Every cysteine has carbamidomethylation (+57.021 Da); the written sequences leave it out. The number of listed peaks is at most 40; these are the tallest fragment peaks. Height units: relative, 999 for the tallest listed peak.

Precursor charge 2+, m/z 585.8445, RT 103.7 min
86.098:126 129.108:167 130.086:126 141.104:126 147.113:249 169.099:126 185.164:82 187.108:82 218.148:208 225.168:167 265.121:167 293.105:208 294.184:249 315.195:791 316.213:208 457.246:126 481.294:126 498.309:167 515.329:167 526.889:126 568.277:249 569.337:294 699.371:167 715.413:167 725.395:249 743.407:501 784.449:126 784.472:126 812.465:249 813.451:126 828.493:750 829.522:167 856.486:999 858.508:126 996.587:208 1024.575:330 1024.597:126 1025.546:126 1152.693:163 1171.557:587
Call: VIDRGTTIPAK - 90%
Formula: C51H91N15O16 | Mass error: -2.0 ppm | Cleavages seen: 4 of 10 | Protein match: Chaperone protein DnaK (dnaK, P55994) | Protein positions: 405-415 | Observed mass: 1169.674 Da | Residues the ladder does not order: V1-T7
Fragment annotation:
86.098 126 L/I immonium
129.108 167 ?
130.086 126 y1-NH3
141.104 126 ?
147.113 249 y1
169.099 126 ?
185.164 82 a2
187.108 82 ?
218.148 208 y2
225.168 167 ?
265.121 167 ?
293.105 208 ?
294.184 249 ?
315.195 791 y3
316.213 208 ?
457.246 126 ?
481.294 126 ?
498.309 167 ?
515.329 167 ?
526.889 126 ?
568.277 249 ?
569.337 294 ?
699.371 167 ?
715.413 167 a7
725.395 249 b7-H2O
743.407 501 b7
784.449 126 ?
784.472 126 ?
812.465 249 ?
813.451 126 ?
828.493 750 a8
829.522 167 ?
856.486 999 b8
858.508 126 ?
996.587 208 a10
1024.575 330 b10
1024.597 126 ?
1025.546 126 ?
1152.693 163 ?
1171.557 587 ?

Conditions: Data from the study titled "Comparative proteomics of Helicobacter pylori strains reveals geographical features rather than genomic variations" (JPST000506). Sample conditions: organism: Helicobacter pylori. Peptides were generated by digestion with trypsin.